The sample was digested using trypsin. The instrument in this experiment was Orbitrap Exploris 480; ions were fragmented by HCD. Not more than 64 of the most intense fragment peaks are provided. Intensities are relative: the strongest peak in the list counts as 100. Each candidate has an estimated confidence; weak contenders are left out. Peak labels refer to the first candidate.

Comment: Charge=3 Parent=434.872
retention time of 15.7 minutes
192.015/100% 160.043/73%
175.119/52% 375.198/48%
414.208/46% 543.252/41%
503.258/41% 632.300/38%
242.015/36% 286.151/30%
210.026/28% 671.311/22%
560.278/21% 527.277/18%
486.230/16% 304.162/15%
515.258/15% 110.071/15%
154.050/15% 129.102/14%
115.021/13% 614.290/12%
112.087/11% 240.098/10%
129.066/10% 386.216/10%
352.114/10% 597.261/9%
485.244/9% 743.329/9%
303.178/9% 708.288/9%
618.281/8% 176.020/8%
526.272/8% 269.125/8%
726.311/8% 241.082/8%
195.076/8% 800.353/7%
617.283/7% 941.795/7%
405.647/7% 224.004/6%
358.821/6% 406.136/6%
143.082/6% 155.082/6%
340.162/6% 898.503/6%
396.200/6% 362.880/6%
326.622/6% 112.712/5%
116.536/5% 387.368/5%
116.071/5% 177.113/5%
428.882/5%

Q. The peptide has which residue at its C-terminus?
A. Arginine, i.e. R.

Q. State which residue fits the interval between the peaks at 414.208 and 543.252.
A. A difference of 129.044 is observed; it matches glutamate (E), residue mass 129.043.

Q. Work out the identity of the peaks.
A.
mz,ion
175.119,y1
304.162,y2
375.198,y3
503.258,y4
632.300,y5
286.151,b2
414.208,b3
543.252,b4
671.311,b5
800.353,b6
485.244,y4-H2O
486.230,y4-NH3
614.290,y5-H2O
743.329,y6-NH3
269.125,b2-NH3
396.200,b3-H2O
386.216,a3
515.258,a4
112.087,imm. R-NH3

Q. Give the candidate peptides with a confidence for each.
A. REQEQEQAER (confidence 99%)

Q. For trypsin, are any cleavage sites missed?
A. 1; cleavage was missed after R1.

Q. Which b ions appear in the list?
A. b2, b3, b4, b5 and b6.

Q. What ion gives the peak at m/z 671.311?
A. Ion b5 is the peak at m/z 671.311: the first 5 residues (REQEQ), charge 1+.

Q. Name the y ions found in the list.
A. y1, y2, y3, y4 and y5.